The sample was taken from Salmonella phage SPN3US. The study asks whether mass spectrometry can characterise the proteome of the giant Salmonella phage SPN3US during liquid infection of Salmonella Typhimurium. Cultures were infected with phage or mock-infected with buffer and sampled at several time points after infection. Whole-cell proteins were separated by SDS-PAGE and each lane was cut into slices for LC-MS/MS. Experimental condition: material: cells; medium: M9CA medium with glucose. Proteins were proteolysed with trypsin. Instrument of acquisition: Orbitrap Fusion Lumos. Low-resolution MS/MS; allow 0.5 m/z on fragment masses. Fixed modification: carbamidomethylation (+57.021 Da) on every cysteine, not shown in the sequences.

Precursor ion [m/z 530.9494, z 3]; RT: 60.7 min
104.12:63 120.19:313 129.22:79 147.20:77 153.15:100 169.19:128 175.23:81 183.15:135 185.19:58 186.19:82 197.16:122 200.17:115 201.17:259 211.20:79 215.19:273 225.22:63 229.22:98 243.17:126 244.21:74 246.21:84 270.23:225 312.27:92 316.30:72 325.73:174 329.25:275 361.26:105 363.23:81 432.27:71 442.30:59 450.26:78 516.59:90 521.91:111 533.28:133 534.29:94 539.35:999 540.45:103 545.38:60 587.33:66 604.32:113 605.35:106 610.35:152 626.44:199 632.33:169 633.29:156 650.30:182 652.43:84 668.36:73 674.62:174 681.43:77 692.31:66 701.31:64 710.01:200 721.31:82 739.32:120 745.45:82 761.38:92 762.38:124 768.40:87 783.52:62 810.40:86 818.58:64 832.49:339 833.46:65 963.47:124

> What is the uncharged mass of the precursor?
It comes to 1589.826 Da, via (m/z − 1.00728) × 3.

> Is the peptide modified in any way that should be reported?
No modification to report.

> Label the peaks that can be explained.
y1 +R (175.23) | y3 +PG (329.25) | y4 +L (442.30) | y5 +P (539.35) | y5 2+ (270.23) | y6 +A (610.35) | y7 +A (681.43) | y8 +S (768.40) | y9 2+ +M (450.26) | y13 2+ (626.44) | b2 +EL (243.17) | b7 (692.31) | b2-H2O (225.22) | b6-H2O (587.33) | b10-H2O (963.47) | a2 or y2-NH3 (215.19) | a3 or y3-NH3 (312.27) | imm M (104.12) | y5 isotope (540.45)

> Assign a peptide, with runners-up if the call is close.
{"ELPPPASMSAAPLPGR": "99%"}

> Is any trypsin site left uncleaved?
Missed cleavages: none.

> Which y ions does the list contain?
y1, y3, y4, y5, y6, y7, y8, y9 and y13.